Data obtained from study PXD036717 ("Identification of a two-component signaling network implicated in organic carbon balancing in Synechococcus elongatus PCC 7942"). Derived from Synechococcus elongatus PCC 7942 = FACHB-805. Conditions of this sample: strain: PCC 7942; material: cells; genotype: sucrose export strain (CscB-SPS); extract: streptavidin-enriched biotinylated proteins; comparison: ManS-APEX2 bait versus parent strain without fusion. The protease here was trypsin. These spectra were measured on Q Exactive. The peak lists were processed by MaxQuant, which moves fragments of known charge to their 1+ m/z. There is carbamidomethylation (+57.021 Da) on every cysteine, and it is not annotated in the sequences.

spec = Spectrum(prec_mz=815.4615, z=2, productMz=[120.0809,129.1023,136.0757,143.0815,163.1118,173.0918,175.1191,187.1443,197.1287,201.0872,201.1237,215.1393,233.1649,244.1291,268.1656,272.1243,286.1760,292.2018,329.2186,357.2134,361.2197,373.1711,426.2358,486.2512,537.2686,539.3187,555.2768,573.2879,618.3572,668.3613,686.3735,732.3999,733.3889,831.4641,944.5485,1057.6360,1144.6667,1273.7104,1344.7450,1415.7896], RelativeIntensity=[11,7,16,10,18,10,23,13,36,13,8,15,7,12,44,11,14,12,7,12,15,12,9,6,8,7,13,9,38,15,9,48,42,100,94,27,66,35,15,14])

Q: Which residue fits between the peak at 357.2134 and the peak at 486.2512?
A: Taking the difference yields 129.0378, in agreement with glutamate (E), residue mass 129.0426.

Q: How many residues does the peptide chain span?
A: 16 residues long.

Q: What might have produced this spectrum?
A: {"LTAAESLLVNGSISVR": 0.99}

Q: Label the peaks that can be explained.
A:
- 831.4641: y8
- 944.5485: y9
- 1144.6667: y11
- 732.3999: y7
- 268.1656: b3-H2O
- 618.3572: y6
- 197.1287: b2-H2O
- 1273.7104: y12
- 1057.6360: y10
- 175.1191: y1
- 215.1393: b2
- 668.3613: b7-H2O
- 361.2197: y3
- 1344.7450: y13
- 286.1760: b3
- 1415.7896: y14
- 187.1443: a2
- 201.0872: int AE
- 555.2768: b6-H2O
- 373.1711: int TAAE
- 357.2134: b4
- 244.1291: int TAA
- 272.1243: int AAE
- 143.0815: int AA
- 173.0918: int TA
- 573.2879: b6
- 686.3735: b7
- 201.1237: int SL
- 329.2186: a4
- 486.2512: b5

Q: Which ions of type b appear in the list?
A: b2, b3, b4, b5, b6 and b7.

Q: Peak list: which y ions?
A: y1, y3, y6, y7, y8, y9, y10, y11, y12, y13 and y14.

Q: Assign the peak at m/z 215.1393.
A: Ion b2 is the peak at m/z 215.1393: the first 2 residues (LT), charge 1+.